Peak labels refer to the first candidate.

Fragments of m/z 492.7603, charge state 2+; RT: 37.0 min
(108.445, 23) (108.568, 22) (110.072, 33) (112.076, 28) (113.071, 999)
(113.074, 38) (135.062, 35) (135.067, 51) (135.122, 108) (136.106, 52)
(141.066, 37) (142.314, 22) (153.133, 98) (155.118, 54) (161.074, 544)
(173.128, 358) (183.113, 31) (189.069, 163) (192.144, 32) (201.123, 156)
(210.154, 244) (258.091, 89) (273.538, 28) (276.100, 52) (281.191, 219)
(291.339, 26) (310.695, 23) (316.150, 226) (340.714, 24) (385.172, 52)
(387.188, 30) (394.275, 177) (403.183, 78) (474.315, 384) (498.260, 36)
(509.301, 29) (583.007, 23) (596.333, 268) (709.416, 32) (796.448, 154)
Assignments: {"y1 +K[Label:13C(6)]": 153.13, "y2 +G": 210.15, "y3 +A": 281.19, "y4 +L": 394.28, "y5 +D": 509.30, "y6 +S": 596.33, "y7 +I": 709.42, "y8 +S": 796.45, "b2 +GM": 189.07, "b3 +S": 276.10, "y1-H2O": 135.12, "y1-NH3": 136.11, "y2-H2O": 192.14, "b3-H2O": 258.09, "a2": 161.07, "internal SI-CO": 173.13, "internal SI-H2O": 183.11, "internal SI": 201.12, "internal ISD": 316.15, "internal SDLA": 387.19, "internal SISD": 403.18}
Top hit: GMSISDLAGK[Label:13C(6)] (prob. 99%)
Modified residues: a heavy SILAC label on K10; Mass error: +0.7 ppm; Organism: Mus musculus

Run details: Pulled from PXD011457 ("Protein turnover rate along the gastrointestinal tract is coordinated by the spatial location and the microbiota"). In terms of species, the sample is from Mus musculus. Recorded for this sample: treatment: germ-free. Enzymatic digestion was performed using trypsin. MS2 fragmentation method: HCD.